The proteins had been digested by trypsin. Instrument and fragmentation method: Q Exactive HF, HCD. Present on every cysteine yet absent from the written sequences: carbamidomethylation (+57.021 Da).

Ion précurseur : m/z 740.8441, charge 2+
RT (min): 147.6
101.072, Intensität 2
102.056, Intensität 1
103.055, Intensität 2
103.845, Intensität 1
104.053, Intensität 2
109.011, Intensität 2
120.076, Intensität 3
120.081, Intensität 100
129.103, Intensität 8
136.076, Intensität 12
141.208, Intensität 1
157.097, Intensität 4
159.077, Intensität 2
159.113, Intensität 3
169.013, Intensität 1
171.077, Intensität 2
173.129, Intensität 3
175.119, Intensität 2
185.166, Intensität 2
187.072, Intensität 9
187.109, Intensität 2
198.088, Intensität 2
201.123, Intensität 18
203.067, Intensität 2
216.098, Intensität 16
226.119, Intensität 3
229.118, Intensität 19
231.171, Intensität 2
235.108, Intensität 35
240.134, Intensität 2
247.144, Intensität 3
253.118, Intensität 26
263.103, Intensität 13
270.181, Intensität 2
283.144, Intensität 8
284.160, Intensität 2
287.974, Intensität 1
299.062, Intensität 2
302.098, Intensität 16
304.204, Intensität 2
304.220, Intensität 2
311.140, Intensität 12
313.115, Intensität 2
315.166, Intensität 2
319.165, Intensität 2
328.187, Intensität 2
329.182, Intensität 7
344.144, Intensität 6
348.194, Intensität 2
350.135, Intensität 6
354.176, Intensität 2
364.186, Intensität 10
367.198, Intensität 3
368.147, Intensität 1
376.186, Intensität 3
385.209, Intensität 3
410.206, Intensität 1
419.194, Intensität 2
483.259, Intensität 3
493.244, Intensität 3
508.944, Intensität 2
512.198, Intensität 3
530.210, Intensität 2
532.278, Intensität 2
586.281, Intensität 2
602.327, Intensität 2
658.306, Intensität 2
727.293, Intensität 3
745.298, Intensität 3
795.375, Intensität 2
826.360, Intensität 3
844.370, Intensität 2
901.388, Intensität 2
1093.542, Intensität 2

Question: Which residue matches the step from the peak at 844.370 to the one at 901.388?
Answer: gap=57.018; residue=glycine (G); residue mass=57.021

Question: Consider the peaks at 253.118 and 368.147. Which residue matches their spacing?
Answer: The distance between the peaks is 115.029, which fits the residue mass of aspartate (D), 115.027.

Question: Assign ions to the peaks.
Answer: 101.07: immonium Q; 102.06: immonium E; 120.08: immonium F; 129.10: internal VG-CO; 157.10: internal VG; 159.08: a2; 187.07: b2; 198.09: internal SQ-H2O; 201.12: internal DL-CO; 203.07: internal DS; 216.10: internal SQ; 229.12: internal DL; 235.11: y2-H2O; 253.12: y2; 263.10: internal DF; 270.18: internal GVI; 302.10: b3; 315.17: internal SQV; 328.19: internal VID; 344.14: internal DLD; 350.14: y3-H2O; 368.15: y3; 376.19: internal IDF; 385.21: internal GVID; 512.20: b5-H2O; 530.21: b5; 727.29: b7-H2O; 745.30: b7; 826.36: b8-H2O; 844.37: b8; 901.39: b9

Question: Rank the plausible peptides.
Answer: GEDLDSQVGVIDFS
Reliability: secure
Not ruled out: -

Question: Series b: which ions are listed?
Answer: b2, b3, b5, b7, b8 and b9.

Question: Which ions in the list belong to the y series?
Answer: y2 and y3.